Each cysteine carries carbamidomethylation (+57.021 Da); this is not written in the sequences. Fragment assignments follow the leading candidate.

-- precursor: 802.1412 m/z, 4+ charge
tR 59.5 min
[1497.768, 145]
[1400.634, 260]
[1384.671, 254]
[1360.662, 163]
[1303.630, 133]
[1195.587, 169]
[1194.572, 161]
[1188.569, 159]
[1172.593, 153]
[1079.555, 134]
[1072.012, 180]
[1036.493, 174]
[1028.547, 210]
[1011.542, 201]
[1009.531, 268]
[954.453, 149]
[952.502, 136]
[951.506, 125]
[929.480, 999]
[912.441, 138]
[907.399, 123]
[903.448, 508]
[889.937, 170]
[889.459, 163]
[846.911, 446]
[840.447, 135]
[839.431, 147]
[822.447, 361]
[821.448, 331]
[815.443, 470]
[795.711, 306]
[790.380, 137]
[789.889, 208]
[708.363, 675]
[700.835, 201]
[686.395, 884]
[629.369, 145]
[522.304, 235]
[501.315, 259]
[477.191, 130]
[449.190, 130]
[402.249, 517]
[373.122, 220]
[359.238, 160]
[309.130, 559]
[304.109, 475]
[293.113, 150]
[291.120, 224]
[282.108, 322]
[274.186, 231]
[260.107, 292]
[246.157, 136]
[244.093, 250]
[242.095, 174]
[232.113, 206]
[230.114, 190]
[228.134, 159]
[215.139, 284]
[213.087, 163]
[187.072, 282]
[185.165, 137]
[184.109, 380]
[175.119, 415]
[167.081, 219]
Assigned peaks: y1 +R at 175.119, y2 +V at 274.186, y3 +Q at 402.249, y4 +V at 501.315, y5 +Q at 629.369, y6 +G at 686.395, y7 +E at 815.443, y8 +N at 929.480, y9 +V at 1028.547, y10 +C at 1188.569, y12++ +PD at 700.835, b3 +NGH at 309.130, b14++ at 789.889, b15++ +N at 846.911, b16++ +L at 903.448, y8-NH3 at 912.441, b3-H2O at 291.120, int EG at 187.072, int PD at 213.087, int NL at 228.134, int EN at 244.093
Match: NGHPVAENFRVEEVNLPDCVNEGQVQVR [firm]
Modified residues: only the fixed ones; Chemical formula: C135H213N43O46S; Precursor error: -0.4 ppm; Cleavages seen: 14 of 27; From protein: Prostaglandin reductase 2 (PTGR2, Q32L99); Position in protein: 15-42; Observed mass: 3204.536 Da
Looks chimeric with: QMAYENLNDKDQELGEYLAR [z=3] - y2 at 246.157, b2 at 260.107, y3 at 359.238, y4 at 522.304, y6 at 708.363, y7 at 821.448

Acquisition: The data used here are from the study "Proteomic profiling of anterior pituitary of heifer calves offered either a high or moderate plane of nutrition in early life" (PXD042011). Species sampled: Bos taurus. Conditions of this sample: material: anterior pituitary; time: 21 weeks of age. For digestion, trypsin was used. Fragmentation was carried out by HCD, with Q Exactive HF as the instrument.